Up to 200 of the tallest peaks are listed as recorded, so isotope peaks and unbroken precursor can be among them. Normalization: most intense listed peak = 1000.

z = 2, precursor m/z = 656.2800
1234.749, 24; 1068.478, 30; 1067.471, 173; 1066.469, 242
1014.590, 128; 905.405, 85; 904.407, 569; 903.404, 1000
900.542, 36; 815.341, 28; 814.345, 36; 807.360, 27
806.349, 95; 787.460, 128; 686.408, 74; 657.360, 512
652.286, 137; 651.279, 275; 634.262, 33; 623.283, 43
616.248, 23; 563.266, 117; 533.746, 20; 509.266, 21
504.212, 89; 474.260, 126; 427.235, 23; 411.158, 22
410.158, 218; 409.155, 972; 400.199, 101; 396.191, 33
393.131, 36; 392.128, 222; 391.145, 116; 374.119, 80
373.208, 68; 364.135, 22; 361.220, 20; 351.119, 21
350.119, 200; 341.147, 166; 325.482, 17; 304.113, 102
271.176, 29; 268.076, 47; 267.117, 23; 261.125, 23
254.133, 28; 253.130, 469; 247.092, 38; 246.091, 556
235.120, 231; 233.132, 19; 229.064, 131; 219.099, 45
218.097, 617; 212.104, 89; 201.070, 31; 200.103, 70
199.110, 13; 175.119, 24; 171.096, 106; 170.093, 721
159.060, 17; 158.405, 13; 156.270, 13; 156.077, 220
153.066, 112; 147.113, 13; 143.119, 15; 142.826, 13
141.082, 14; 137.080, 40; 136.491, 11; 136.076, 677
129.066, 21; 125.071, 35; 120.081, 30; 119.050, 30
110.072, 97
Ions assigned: {"156.08": "y1", "253.13": "y2", "400.20": "y3", "563.27": "y4", "806.35": "y6", "903.40": "y7", "1066.47": "y8", "246.09": "b2", "409.16": "b3", "235.12": "y2-H2O", "229.06": "b2-NH3", "391.15": "b3-H2O", "392.13": "b3-NH3", "218.10": "a2", "212.10": "int(PN)", "233.13": "int(YP-CO)", "261.13": "int(YP)", "341.15": "int(PNE)", "504.21": "int(YPNE)", "651.28": "int(PNEYF)", "110.07": "Imm-H", "120.08": "Imm-F", "136.08": "Imm-Y", "137.08": "Imm-Y iso1", "219.10": "a2 iso1", "247.09": "b2 iso1", "254.13": "y2 iso1", "393.13": "b3-NH3 iso1", "410.16": "b3 iso1", "411.16": "b3 iso2", "652.29": "int(PNEYF) iso1", "904.41": "y7 iso1", "905.41": "y7 iso2", "1067.47": "y8 iso1", "1068.48": "y8 iso2"}
Candidates:
* NMYPNEYFPH (prob. 99%)
Mods: none | Elemental formula: C61H78N14O17S | Precursor error: +4.9 ppm | Explained intensity: 71% | Bond coverage: 7 of 9 | Protein: Carboxypeptidase D (CPD, O75976) | Residues: 722-731 | Precursor neutral mass: 1310.545 Da

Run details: Sample: Homo sapiens. Fragmented by HCD.